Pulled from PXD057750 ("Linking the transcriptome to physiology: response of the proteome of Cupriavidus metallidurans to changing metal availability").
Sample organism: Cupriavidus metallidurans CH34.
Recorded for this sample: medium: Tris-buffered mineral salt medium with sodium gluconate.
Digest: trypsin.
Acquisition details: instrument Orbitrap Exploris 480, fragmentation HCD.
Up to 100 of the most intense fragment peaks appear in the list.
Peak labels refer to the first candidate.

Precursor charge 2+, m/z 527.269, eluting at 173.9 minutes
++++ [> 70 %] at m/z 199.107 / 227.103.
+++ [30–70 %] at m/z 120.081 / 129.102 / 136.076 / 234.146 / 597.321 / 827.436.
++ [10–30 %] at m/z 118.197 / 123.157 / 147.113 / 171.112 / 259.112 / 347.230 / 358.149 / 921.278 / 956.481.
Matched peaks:
y(1) +K 147.113
y(2) +S 234.146
y(3) +L 347.230
y(5) +SY 597.321
y(7) +MV 827.436
y(8) +E 956.481
b(2) +PE 227.103
y(1)-H2O 129.102
a(2) 199.107
imm Y 136.076
Peptide call: PEMVSYLSK (confidence 99%)
Theoretical neutral mass: 1052.5212 Da
Bonds covered: 6 of 8
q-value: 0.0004
Protein match: Probable 2-keto-4-pentenoate hydratase / 2-oxohepta-3-ene-1,7-dioic acid hydratase (Catechol pathway) oxidoreductase protein (Rmet_0279, Q1LRR1)
Residues: 216-224
Protein's organism: Cupriavidus metallidurans
Precursor neutral mass: 1052.523 Da